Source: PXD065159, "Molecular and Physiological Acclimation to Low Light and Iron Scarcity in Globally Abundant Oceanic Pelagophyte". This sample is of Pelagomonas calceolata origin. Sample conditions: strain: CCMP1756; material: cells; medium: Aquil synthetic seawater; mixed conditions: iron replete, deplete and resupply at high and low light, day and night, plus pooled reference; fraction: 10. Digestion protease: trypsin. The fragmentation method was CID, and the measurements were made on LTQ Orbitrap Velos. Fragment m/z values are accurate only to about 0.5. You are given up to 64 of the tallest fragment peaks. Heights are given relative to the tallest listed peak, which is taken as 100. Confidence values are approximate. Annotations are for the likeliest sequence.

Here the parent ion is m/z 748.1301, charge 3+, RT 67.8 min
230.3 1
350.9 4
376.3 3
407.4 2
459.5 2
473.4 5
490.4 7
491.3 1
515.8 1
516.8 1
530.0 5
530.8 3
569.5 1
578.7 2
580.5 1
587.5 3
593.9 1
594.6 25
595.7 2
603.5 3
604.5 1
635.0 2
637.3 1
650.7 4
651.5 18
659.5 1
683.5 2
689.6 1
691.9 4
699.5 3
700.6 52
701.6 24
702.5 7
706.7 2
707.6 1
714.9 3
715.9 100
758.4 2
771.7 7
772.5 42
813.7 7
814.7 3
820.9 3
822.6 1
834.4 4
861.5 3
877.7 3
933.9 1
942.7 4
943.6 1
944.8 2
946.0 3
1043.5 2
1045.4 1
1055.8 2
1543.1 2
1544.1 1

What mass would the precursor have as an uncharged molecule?
The value is 2241.368 Da, the product of (m/z − 1.00728) and 3.

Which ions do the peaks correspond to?
y(1) at 376.3 | y(2) at 490.4 | y(3) at 603.5 | y(4) at 700.6 | y(4)^2+ at 350.9 | y(5) at 813.7 | y(6) at 942.7 | y(7) at 1055.8 | b(1) at 587.5 | b(5)^2+ at 530.0 | b(6)^2+ at 594.6 | b(8)^2+ at 715.9 | b(9) at 1543.1 | b(10)^2+ at 820.9 | y(4)-NH3 at 683.5 | b(8)-H2O^2+ at 706.7 | y(2) 13C at 491.3 | y(3) 13C at 604.5 | y(4) 13C at 701.6 | y(5) 13C at 814.7 | y(6) 13C at 943.6 | b(9) 13C at 1544.1

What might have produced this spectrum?
#1 (tmt)-K(tmt)PNFLELELPLNK(tmt), secure, 99%

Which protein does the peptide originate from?
NADH:ubiquinone oxidoreductase intermediate-associated protein 30 domain-containing protein (PECAL_5P21270, A0A8J2X1V5), residues 83 to 95.